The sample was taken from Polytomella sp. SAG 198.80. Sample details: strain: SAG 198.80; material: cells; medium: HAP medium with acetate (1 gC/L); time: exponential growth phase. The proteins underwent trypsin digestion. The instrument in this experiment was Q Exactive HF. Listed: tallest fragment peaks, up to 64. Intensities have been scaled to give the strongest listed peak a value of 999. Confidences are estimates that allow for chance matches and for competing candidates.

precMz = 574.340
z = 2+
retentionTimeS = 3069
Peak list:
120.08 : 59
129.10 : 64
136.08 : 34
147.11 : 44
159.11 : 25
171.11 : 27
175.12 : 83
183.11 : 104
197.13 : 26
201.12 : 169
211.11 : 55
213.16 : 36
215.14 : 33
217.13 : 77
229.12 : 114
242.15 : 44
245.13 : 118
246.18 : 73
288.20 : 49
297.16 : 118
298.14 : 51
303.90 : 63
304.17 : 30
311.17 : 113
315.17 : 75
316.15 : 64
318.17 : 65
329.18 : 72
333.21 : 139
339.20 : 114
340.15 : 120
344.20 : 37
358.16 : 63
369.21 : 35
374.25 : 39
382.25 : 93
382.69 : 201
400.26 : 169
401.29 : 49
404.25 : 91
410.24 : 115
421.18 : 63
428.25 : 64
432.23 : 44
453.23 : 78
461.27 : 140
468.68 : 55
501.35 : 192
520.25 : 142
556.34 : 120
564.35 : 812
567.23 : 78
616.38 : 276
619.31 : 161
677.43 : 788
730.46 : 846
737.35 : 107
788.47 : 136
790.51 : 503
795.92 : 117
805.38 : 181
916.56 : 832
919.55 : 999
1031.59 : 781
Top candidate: EVELIYLLR
Certainty: firm
Modified residues: none | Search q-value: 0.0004 | Protein: Chorismate mutase (PPAR00522_LOCUS8799, A0A7S0V2C0) | Residues: 317-325 | Measured neutral mass: 1146.665 Da
Identified fragments: y1+ +R 175.12, y2+ +L 288.20, y3+ +L 401.29, y4+ +Y 564.35, y5+ +I 677.43, y6+ +L 790.51, y7+ +E 919.55, b2+ +EV 229.12, b3+ +E 358.16, b2-H2O+ 211.11, b3-H2O+ 340.15, b4-H2O+ 453.23, a2+ 201.12, imm. Y 136.08